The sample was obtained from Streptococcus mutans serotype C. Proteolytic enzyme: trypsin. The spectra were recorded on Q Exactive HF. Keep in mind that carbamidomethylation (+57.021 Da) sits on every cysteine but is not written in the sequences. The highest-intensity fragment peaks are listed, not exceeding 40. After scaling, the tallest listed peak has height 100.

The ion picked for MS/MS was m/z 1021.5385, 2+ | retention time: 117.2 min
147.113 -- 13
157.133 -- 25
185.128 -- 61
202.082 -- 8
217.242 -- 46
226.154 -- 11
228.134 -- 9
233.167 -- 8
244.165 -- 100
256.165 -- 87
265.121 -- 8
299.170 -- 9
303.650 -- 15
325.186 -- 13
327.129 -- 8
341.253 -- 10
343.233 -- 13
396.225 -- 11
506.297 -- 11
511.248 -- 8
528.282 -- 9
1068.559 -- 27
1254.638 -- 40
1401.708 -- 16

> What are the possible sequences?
{"LAALNSAFWSGGTFIYVPK": "99%"}

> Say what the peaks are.
147.11 -> y1 | 244.17 -> y2 | 343.23 -> y3 | 506.30 -> y4 | 1068.56 -> y10 | 1254.64 -> y11 | 1401.71 -> y12 | 185.13 -> b2 | 256.17 -> b3 | 226.15 -> y2-H2O | 157.13 -> a2 | 202.08 -> int(NS) | 228.13 -> int(LN) | 299.17 -> int(ALN)

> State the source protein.
Fe-S cluster assembly protein SufB (sufB, A0AAX1K1K6), residues 178 to 196.

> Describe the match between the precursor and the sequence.
The calculated value is m/z 1021.5409, and the resulting error is -2.4 ppm.

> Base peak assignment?
m/z 244.165: y2, the last 2 residues (PK), charge 1+.